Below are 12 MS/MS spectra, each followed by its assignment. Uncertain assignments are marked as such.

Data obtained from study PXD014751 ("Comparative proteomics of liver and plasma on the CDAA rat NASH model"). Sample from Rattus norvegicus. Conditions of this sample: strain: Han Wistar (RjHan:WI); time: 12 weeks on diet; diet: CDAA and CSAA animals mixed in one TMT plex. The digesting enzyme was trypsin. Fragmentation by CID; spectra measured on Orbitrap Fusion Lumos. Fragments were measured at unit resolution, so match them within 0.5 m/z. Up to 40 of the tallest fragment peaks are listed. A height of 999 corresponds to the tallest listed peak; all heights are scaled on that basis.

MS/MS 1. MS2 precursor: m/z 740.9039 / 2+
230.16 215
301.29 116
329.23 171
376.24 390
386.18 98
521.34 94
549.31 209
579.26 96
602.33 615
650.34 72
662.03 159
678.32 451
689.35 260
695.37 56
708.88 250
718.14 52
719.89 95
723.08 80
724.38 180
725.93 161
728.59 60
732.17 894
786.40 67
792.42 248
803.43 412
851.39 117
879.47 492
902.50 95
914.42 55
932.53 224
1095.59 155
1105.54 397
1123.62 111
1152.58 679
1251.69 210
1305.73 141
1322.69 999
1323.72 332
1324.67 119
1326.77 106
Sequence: [+229.1629]-VGYENSPEK[+229.1629]
Assignment confidence: confident, 99%
What each peak is: a1+ = 301.29, b1+ = 329.23, y1+ = 376.24, b2+ = 386.18, a3+ = 521.34, b3+ = 549.31, y3+ = 602.33, a4+ = 650.34, b4+ = 678.32, y4+ = 689.35, precursor-H2O++ = 732.17, y5-NH3+ = 786.40, b5+ = 792.42, y5+ = 803.43, b6+ = 879.47, y6-H2O+ = 914.42, y6+ = 932.53, y7+ = 1095.59, b8+ = 1105.54, y8+ = 1152.58

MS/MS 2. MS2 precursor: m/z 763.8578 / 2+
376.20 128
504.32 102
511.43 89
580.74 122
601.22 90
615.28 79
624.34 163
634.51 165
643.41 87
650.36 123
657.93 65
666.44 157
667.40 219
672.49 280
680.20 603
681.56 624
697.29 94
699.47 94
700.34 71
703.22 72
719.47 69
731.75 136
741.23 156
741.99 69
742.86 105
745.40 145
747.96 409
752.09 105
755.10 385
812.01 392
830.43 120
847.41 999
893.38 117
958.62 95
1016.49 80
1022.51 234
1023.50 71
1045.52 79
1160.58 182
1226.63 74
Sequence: [+229.1629]-HFEGFPTDSNF
Assignment confidence: confident, 99%
What each peak is: b8++ = 580.74, a3+ = 615.28, b9++ = 624.34, b3+ = 643.41, a4+ or b10-H2O++ = 672.49, y6+ = 680.20, b10++ = 681.56, precursor-H2O++ = 755.10, b5+ = 847.41, b7+ = 1045.52, y10+ or b8+ = 1160.58

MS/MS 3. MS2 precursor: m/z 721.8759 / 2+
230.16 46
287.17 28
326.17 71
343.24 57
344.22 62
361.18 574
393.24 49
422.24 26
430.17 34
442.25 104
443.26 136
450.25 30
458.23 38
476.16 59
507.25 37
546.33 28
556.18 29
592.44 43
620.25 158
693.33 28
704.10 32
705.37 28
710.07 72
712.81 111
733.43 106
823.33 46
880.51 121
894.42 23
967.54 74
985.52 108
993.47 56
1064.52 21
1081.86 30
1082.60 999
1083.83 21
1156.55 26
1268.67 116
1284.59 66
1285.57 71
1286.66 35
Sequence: [+229.1629]-GYGLIFSN[+0.9840]GER
Assignment confidence: confident, 99%
What each peak is: b1+ = 287.17, y3-H2O+ = 343.24, y3-NH3+ = 344.22, y3+ = 361.18, a2+ = 422.24, b2+ = 450.25, y4-H2O+ = 458.23, y4+ = 476.16, b3+ = 507.25, a4+ = 592.44, b4+ = 620.25, y6-NH3+ = 693.33, a5+ = 705.37, precursor-H2O++ = 712.81, b5+ = 733.43, y7+ = 823.33, b6+ = 880.51, b7+ = 967.54, y9+ = 993.47, b8-H2O+ = 1064.52, b8+ = 1082.60, y10+ = 1156.55, b10+ = 1268.67

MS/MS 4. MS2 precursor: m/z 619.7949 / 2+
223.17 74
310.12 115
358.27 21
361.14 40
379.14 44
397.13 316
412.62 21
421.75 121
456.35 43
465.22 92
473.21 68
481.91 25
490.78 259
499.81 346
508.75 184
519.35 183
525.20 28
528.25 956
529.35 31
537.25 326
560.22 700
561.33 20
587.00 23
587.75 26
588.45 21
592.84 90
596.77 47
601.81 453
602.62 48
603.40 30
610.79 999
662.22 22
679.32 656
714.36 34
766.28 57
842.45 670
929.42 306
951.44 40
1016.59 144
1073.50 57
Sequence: [+229.1629]-QDSPGQSSGF
Assignment confidence: confident, 99%
What each peak is: y2+ = 223.17, y3+ = 310.12, b1+ = 358.27, y4-H2O+ = 379.14, y4+ = 397.13, b2-NH3+ = 456.35, b2+ = 473.21, y5+ = 525.20, b3+ = 560.22, b3+ iso1 = 561.33, precursor-H2O++ = 610.79, y7-NH3+ = 662.22, y7+ = 679.32, b5+ = 714.36, y8+ = 766.28, b6+ = 842.45, b7+ = 929.42, b8+ = 1016.59, b9+ = 1073.50

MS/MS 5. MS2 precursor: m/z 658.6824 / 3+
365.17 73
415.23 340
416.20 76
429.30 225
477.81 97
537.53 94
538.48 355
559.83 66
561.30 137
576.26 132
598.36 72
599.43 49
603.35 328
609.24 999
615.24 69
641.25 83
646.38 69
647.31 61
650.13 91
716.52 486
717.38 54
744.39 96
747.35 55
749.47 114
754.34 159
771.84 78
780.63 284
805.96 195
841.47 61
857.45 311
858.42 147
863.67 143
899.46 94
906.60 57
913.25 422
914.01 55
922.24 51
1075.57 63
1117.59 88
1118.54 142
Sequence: [+229.1629]-ETWTTNINEIQPSVL
Assignment confidence: probable, 85%
Not ruled out: something else - unlikely, 15%
What each peak is: y4+ = 415.23, y4+ iso1 = 416.20, b7++ = 538.48, b3+ = 646.38, b10++ = 716.52, b4+ = 747.35, b11++ = 780.63, b13-H2O++ = 863.67, y8+ = 899.46, b14-H2O++ = 913.25, b14++ = 922.24, b7+ = 1075.57

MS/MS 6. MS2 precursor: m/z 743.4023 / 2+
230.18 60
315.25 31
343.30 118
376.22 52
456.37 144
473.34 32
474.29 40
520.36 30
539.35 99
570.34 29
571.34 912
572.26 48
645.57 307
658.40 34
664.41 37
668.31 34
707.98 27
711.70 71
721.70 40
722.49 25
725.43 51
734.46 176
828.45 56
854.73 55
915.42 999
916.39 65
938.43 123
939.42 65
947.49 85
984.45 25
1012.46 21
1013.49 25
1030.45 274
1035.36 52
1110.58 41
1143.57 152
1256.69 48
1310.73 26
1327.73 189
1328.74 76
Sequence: [+229.1629]-LLN[+0.9840]SC[+57.0215]EYK[+229.1629]
Assignment confidence: confident, 98%
What each peak is: a1+ = 315.25, b1+ = 343.30, y1+ = 376.22, b2+ = 456.37, y2+ = 539.35, b3+ = 571.34, b4+ = 658.40, y3+ = 668.31, precursor-H2O++ = 734.46, y4+ = 828.45, y5+ = 915.42, y5+ iso1 = 916.39, b6+ = 947.49, y6-H2O+ = 1012.46, y6-NH3+ = 1013.49, y6+ = 1030.45, b7+ = 1110.58, y7+ = 1143.57

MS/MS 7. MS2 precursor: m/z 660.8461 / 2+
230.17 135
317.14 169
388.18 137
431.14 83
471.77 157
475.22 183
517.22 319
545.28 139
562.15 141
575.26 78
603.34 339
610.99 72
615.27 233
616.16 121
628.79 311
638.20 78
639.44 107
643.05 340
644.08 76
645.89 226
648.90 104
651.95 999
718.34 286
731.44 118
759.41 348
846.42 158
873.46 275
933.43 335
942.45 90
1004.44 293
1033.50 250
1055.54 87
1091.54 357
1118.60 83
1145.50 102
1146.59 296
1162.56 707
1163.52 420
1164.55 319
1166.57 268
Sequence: [+229.1629]-SASQGVNC[+57.0215]IR
Assignment confidence: confident, 99%
What each peak is: b1+ = 317.14, b2+ = 388.18, y3-NH3+ = 431.14, b3+ = 475.22, y4-NH3+ = 545.28, y4+ = 562.15, a4+ = 575.26, b4+ = 603.34, precursor-H2O++ = 651.95, y6+ = 718.34, a6+ = 731.44, b6+ = 759.41, y7+ = 846.42, b7+ = 873.46, y8+ = 933.43, y9+ = 1004.44, b8+ = 1033.50, a9+ = 1118.60, b9+ = 1146.59

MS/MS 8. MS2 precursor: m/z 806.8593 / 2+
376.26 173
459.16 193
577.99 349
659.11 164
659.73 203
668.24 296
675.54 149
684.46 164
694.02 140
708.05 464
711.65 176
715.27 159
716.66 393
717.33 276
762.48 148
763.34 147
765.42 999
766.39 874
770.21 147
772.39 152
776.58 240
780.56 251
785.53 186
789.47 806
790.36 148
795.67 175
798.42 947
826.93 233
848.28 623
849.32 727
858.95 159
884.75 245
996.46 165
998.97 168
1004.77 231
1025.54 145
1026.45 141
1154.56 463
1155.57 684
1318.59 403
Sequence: [+229.1629]-DWSFPYEYNY
Assignment confidence: possible, 55%
Not ruled out: something else - possible, 45%
What each peak is: y3+ = 459.16, b4+ = 765.42, y6+ = 848.28, b6+ = 1025.54, b7+ = 1154.56

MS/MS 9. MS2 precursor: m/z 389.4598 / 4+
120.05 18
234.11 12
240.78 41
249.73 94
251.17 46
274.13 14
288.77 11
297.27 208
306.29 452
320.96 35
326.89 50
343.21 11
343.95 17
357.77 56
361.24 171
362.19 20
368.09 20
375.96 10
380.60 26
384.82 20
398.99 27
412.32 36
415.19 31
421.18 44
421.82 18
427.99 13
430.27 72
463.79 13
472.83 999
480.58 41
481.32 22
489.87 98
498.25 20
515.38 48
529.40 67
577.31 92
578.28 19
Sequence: [+229.1629]-SLFHDDIHSVR
Assignment confidence: confident, 99%
What each peak is: y4++ = 249.73, y5-H2O++ = 297.27, y5++ = 306.29, b4++ = 357.77, y3+ = 361.24, y3+ iso1 = 362.19, b5++ = 415.19, y7++ = 421.18, b2+ = 430.27, b6++ = 472.83, y8++ = 489.87, y4+ = 498.25, b7++ = 529.40, b3+ = 577.31, b3+ iso1 = 578.28

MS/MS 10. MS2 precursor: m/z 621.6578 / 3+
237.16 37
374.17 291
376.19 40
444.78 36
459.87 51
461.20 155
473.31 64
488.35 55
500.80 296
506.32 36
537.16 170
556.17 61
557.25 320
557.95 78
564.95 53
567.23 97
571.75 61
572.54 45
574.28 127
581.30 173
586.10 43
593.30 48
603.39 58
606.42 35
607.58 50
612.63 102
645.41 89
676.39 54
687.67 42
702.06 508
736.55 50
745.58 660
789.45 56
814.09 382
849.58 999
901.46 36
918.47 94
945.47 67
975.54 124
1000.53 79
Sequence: [+229.1629]-AIFDLEGWQISHAF
Assignment confidence: confident, 99%
What each peak is: y2+ = 237.16, y3+ = 374.17, y7++ = 444.78, y4+ = 461.20, y8++ = 473.31, b7++ = 488.35, y5-NH3+ = 557.25, y5+ = 574.28, b8++ = 581.30, b9++ = 645.41, b4+ = 676.39, b10++ = 702.06, b11-H2O++ = 736.55, b11++ = 745.58, b5+ = 789.45, b12++ = 814.09, b13++ = 849.58, b6+ = 918.47, y8+ = 945.47, b7+ = 975.54

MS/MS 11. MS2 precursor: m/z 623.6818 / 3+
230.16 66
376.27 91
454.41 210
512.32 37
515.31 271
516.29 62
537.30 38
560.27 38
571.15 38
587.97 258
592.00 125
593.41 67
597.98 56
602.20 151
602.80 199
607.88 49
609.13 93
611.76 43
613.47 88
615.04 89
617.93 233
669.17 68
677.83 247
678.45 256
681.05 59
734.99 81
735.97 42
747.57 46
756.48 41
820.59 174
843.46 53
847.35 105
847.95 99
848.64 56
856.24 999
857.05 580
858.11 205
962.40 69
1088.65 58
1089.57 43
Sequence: [+229.1629]-GLDC[+57.0215]GTESSK[+229.1629]K[+229.1629]
Assignment confidence: confident, 99%
What each peak is: y1+ = 376.27, y4++ = 454.41, b3+ = 515.31, y7++ = 597.98, precursor-H2O+++ = 617.93, y8++ = 677.83, b10++ = 747.57, y3+ = 820.59, b7+ = 962.40

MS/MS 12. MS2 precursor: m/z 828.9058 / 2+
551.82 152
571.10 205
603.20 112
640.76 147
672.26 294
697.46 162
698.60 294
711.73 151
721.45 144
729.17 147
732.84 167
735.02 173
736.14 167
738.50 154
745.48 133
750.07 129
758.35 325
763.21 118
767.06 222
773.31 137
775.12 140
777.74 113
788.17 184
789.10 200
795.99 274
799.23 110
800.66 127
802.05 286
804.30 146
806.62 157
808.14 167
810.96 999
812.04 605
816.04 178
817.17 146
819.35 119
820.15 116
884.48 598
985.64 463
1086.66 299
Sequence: [+229.1629]-LSALGNVTTC[+57.0215]NDY
Assignment confidence: possible, 40%
Not ruled out: something else - possible, 60%
What each peak is: y4+ = 571.10, y5+ = 672.26, y6+ = 773.31, b7+ = 884.48, b8+ = 985.64, b9+ = 1086.66